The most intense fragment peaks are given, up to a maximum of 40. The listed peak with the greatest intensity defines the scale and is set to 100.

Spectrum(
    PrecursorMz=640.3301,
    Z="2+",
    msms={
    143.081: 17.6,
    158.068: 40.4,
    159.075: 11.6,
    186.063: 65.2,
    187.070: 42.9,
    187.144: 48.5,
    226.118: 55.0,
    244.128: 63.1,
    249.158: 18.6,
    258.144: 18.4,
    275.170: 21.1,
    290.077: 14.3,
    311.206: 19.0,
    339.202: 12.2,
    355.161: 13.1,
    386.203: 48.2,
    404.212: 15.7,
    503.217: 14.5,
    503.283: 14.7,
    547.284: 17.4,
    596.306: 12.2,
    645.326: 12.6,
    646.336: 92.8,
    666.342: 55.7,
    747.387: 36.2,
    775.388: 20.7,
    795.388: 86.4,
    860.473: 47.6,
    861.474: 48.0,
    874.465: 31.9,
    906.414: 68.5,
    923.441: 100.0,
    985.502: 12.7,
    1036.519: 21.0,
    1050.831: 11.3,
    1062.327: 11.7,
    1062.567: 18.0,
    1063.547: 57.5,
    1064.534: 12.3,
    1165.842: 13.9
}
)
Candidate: AATLQEYVEQK
Match confidence: 99%
PTMs: none
Molecular formula: C56H90N14O20
Calculated mass: 1278.6456 Da
Mass error: +0.1 ppm
Matched intensity: 45%
Cleavages seen: 8 of 10
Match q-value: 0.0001
Measured neutral mass: 1278.646 Da
Specificity: one end was not made by the enzyme
Residues the ladder does not order: Q10-K11
Ions assigned: 143.081 = b2, 226.118 = b3-H2O, 244.128 = b3, 258.144 = y2-NH3, 275.170 = y2, 339.202 = b4-H2O, 386.203 = y3-H2O, 404.212 = y3, 503.283 = y4, 596.306 = b6-H2O, 666.342 = y5, 795.388 = y6, 906.414 = y7-NH3, 923.441 = y7, 1036.519 = y8

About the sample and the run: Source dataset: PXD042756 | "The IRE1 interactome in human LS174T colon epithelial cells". This one is from Homo sapiens. Peptides were produced with trypsin as the protease. Tandem mass spectra were obtained on Q Exactive. Note that fragments of known charge are reported as if singly charged.